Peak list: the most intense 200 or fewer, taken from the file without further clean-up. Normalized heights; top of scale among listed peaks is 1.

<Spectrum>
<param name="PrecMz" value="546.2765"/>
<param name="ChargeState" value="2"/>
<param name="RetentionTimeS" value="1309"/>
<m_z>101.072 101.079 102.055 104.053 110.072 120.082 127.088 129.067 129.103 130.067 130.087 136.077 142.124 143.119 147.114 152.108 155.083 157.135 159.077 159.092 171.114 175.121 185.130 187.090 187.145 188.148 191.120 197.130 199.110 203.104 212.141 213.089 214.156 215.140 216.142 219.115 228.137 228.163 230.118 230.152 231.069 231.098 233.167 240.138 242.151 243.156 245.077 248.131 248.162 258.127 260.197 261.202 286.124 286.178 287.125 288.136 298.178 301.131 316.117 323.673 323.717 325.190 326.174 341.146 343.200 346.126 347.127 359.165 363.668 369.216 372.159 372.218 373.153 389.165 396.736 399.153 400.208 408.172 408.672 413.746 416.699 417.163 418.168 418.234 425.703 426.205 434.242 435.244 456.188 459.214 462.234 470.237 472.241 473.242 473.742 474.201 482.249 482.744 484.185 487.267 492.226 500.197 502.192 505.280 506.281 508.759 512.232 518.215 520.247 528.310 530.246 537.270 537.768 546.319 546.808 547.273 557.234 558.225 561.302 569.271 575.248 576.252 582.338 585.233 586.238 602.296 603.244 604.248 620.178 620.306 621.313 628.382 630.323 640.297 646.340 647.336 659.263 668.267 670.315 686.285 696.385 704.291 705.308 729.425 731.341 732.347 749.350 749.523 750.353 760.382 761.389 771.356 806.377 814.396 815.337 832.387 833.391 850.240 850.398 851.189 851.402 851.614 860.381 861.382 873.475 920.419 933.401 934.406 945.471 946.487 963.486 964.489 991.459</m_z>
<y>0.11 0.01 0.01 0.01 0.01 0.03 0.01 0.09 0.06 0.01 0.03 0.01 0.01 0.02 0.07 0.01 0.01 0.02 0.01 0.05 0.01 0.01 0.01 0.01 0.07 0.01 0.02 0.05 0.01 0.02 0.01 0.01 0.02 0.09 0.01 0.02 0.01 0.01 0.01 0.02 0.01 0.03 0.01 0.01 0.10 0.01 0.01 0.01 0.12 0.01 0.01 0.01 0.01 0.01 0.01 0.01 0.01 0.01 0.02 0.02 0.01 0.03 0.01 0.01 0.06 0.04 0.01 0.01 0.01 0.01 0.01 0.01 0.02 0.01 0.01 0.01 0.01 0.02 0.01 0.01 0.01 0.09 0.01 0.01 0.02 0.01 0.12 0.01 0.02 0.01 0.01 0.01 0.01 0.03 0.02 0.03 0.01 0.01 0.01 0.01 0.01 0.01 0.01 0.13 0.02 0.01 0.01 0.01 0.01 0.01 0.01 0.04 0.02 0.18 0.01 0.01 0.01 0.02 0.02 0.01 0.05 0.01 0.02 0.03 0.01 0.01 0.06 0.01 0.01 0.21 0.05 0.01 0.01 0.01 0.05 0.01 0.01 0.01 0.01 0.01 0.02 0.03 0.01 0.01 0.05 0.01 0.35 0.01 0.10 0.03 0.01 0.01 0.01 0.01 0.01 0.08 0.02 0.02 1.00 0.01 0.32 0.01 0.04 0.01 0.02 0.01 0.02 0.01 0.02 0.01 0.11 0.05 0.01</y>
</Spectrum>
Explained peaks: y1 = 147.114, y2 = 248.162, y3 = 434.242, y4 = 505.280, y5 = 620.306, y6 = 749.350, y7 = 850.398, y7 2+ = 425.703, y8 = 963.486, y8 2+ = 482.249, b2 = 129.067, b3 = 242.151, b4 = 343.200, b5 = 472.241, y1-H2O = 129.103, y1-NH3 = 130.087, y2-H2O = 230.152, y4-H2O = 487.267, y5-H2O = 602.296, y6-H2O = 731.341, y7-H2O = 832.387, y7-H2O 2+ = 416.699, y8-H2O = 945.471, y8-H2O 2+ = 473.242, y9-H2O 2+ = 508.759, b4-H2O = 325.190, b7-H2O = 640.297, a2 = 101.072, a3 = 214.156, parent-H2O 2+ = 537.270, internal AI-CO = 157.135, internal AI = 185.130, internal IT-CO = 187.145, internal IT-H2O = 197.130, internal TE-CO = 203.104, internal TE-H2O = 213.089, internal IT = 215.140, internal TE = 231.098, internal ED = 245.077, internal AW = 258.127, internal AIT = 286.178, internal WT = 288.136, internal EDA = 316.117, internal TED = 346.126, internal DAW = 373.153, internal TEDA = 417.163, internal ITED = 459.214, internal DAWT = 474.201, E immonium = 102.055, W immonium = 159.092, internal IT-CO M+1 = 188.148, internal IT M+1 = 216.142, b3 M+1 = 243.156, internal TED M+1 = 347.127, internal TEDA M+1 = 418.168, y7 2+ M+1 = 426.205, y3 M+1 = 435.244, y8-H2O 2+ M+1 = 473.742, y4 M+1 = 506.281, parent-H2O 2+ M+1 = 537.768, y5 M+1 = 621.313, y6-H2O M+1 = 732.347, y6 M+1 = 750.353, y7-H2O M+1 = 833.391, y7 M+1 = 851.402, y8 M+1 = 964.489
Hits: {"GAITEDAWTK": 0.99}
Monoisotopic mass: 1090.5295 Da | Precursor error: +8.2 ppm | Share of listed intensity explained: 74% | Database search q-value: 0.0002 | Order taken from the database: G1-A2

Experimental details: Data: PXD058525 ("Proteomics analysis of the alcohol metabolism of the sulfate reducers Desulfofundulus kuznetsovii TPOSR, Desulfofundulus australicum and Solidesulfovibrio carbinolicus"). Experimental condition: material: cells; genotype: wild type; treatment: electron donor: methanol; dose: 20 mM; medium: sulfate basal medium with cobalt and vitamin B12; time: mid-exponential phase. Cleavage enzyme: trypsin. Spectra were recorded on Orbitrap Exploris 480 using HCD fragmentation.